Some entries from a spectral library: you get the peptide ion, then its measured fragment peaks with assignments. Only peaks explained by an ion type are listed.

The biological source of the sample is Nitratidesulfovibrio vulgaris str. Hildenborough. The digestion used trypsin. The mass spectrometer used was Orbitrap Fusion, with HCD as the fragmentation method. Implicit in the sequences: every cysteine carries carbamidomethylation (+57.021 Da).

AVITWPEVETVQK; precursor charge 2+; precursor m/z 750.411
143.119 17 a2
159.092 18 imm(W)
171.114 28 b2
197.129 7 internal IT-H2O
215.140 10 internal IT
227.104 4 internal PE
284.198 10 b3
326.172 7 internal PEV
367.235 24 b4-H2O
374.242 7 y3
385.246 19 b4
455.215 9 internal PEVE
465.253 12 y8 2+
475.290 12 y4
553.317 9 b5-H2O
556.264 7 internal PEVET
604.334 9 y5
655.332 8 internal PEVETV
703.403 3 y6
832.448 3 y7
929.499 100 y8
1115.575 16 y9
1216.627 10 y10
1217.632 10 y10 M+1
Estimated probability: 99%